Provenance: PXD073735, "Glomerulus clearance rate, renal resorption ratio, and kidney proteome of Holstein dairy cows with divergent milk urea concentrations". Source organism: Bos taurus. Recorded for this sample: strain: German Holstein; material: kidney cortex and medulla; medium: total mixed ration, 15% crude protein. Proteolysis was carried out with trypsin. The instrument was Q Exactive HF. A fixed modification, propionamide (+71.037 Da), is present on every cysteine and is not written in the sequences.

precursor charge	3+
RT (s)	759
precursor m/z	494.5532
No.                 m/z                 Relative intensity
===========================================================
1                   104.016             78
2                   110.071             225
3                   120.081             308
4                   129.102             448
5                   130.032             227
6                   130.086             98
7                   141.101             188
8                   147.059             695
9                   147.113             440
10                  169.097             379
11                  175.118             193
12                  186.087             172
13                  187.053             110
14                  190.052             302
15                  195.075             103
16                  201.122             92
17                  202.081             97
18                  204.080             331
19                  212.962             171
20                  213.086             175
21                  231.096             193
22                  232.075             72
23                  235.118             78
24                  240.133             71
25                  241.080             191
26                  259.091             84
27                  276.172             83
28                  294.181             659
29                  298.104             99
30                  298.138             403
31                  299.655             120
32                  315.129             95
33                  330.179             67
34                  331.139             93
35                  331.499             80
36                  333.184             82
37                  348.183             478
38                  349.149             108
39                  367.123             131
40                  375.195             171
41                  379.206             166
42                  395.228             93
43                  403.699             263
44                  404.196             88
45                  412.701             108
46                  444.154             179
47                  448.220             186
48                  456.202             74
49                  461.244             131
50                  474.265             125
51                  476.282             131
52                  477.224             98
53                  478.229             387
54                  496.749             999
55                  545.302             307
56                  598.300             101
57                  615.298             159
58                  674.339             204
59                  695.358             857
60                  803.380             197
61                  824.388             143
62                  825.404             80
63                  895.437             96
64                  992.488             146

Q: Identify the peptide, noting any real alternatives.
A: EEGCPAEPHQASR - 0.99

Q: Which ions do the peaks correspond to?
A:
110.07,imm. H
175.12,y1
231.10,a2
241.08,b2-H2O
259.09,b2
298.10,b3-H2O
298.14,internal-PAE
299.66,y5++
333.18,y3
348.18,y6++
403.70,y7-H2O++
404.20,y7-NH3++
412.70,y7++
448.22,y8++
461.24,y4
496.75,y9++
598.30,y5
695.36,y6
824.39,y7
895.44,y8
992.49,y9

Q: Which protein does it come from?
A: Biotinidase (BTD, A6QQ07), residues 27 to 39.

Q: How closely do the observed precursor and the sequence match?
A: m/z calculated: 494.5528. Resulting error: +0.9 ppm.

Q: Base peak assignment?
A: m/z 496.749 is labelled y9++, which refers to the last 9 residues (PAEPHQASR), charge 2+.